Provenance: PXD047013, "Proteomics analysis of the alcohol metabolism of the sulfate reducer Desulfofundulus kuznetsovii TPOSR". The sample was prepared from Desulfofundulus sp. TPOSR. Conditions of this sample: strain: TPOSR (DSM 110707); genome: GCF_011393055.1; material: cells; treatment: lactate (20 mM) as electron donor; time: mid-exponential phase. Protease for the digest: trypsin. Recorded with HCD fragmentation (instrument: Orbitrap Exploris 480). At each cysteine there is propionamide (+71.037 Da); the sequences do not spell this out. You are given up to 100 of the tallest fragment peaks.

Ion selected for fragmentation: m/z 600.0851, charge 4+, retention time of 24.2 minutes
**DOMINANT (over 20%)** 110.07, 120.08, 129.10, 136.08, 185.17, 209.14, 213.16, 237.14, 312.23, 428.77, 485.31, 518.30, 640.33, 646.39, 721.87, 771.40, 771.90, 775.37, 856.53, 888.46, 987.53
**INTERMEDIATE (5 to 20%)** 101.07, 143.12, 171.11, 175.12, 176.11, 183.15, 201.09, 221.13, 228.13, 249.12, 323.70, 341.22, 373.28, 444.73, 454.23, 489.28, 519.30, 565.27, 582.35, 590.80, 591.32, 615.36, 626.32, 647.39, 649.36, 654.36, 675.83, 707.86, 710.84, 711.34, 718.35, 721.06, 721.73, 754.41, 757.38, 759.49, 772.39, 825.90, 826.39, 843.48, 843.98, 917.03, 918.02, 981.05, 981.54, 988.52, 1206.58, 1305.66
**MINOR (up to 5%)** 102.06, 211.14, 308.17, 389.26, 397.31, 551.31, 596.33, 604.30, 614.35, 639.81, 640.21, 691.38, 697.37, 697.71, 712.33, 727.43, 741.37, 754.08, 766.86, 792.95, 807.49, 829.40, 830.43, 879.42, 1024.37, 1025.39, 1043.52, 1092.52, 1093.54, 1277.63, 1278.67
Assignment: HVAEQFTGRPGVYVPLKETIR
Est. probability: 0.99
Modifications: none
Formula: C109H173N31O30
Precursor error: +6.2 ppm
Intensity explained: 53%
Bonds covered: 16 of 20
Source protein: ATP synthase subunit beta (atpD, A0A1M6HP77)
Residues: 408-428
Measured neutral mass: 2396.311 Da
Termini: one end was not made by the enzyme
Assigned peaks:
m/z 101.07: Imm-Q
m/z 102.06: Imm-E
m/z 110.07: Imm-H
m/z 120.08: Imm-F
m/z 136.08: Imm-Y
m/z 143.12: internal VA-CO
m/z 171.11: internal VA
m/z 175.12: y1
m/z 183.15: internal PL-CO
m/z 201.09: internal AE
m/z 209.14: a2
m/z 211.14: internal PL
m/z 221.13: internal FT-CO
m/z 237.14: b2
m/z 249.12: internal FT
m/z 308.17: b3
m/z 323.70: y5++
m/z 389.26: y3
m/z 428.77: y7++
m/z 518.30: y4
m/z 551.31: y9-NH3++
m/z 565.27: b5
m/z 590.80: b11++
m/z 640.33: b12++
m/z 646.39: y5
m/z 654.36: y17+++
m/z 712.33: b6
m/z 721.06: y19+++
m/z 721.87: b13++
m/z 754.08: y20+++
m/z 754.41: y20+++ isotope
m/z 759.49: y6
m/z 771.40: b14++
m/z 771.90: b14++ isotope
m/z 792.95: y14++
m/z 843.48: y15++
m/z 843.98: y15++ isotope
m/z 856.53: y7
m/z 917.03: y16++
m/z 981.05: y17++